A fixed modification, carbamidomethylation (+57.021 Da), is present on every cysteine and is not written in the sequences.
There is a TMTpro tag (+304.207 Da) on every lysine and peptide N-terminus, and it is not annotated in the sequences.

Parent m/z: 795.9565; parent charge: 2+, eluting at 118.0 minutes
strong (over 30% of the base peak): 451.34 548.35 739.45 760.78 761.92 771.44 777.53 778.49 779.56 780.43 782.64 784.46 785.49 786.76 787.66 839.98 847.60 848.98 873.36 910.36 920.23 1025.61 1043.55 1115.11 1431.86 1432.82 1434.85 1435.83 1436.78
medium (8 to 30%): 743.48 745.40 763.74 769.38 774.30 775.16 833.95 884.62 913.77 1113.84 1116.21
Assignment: ATSSSPAHPK
How sure: 90%
Modified residues: only the fixed ones; Chemical formula: C57[13C]14H117N15[15N]4O21; Theoretical neutral mass: 1589.9023 Da; Share of listed intensity explained: 17%; Bond coverage: 2 of 9; Source protein: Bromodomain adjacent to zinc finger domain protein 2B (BAZ2B, Q9UIF8); Precursor neutral mass: 1589.898 Da
Matched peaks: 451.34 y1; 548.35 y2; 786.76 p-H2O^2+; 1043.55 b8

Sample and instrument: Taxon: Homo sapiens. Peptides were produced with trypsin as the protease. Which instrument and fragmentation? Orbitrap Fusion and CID. The fragment scans are low resolution (about ±0.5 m/z).